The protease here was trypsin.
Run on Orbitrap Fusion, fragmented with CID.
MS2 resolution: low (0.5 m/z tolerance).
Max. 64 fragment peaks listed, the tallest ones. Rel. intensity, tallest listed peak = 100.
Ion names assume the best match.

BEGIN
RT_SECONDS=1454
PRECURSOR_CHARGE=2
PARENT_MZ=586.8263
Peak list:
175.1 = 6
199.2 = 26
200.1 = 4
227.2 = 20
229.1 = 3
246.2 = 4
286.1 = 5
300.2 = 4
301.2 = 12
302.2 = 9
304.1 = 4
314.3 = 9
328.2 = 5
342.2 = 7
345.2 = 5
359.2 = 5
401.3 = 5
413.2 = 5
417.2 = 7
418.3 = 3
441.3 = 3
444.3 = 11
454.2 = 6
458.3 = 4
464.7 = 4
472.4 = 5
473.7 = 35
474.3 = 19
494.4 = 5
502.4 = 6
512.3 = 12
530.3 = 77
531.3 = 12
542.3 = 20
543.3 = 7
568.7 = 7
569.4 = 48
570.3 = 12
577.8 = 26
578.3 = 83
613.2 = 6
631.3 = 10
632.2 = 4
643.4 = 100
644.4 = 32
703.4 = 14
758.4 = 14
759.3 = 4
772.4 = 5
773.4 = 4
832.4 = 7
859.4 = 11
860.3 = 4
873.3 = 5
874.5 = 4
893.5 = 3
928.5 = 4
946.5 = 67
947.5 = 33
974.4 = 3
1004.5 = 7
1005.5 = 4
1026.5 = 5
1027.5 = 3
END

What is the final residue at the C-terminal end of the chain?
K (lysine).

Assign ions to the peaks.
199.2 [a2], 227.2 [b2], 286.1 [a3], 314.3 [b3], 328.2 [y3-H2O], 417.2 [y4], 418.3 [y4 isotope], 473.7 [y9(2+)], 512.3 [b5-H2O], 530.3 [b5], 531.3 [b5 isotope], 577.8 [precursor-H2O(2+)], 643.4 [y6], 644.4 [y6 isotope], 758.4 [y7], 759.3 [y7 isotope], 859.4 [y8], 860.3 [y8 isotope], 928.5 [y9-H2O], 946.5 [y9], 947.5 [y9 isotope], 1026.5 [b10], 1027.5 [b10 isotope]

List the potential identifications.
LLSTDPEAAKK, very strong, 99%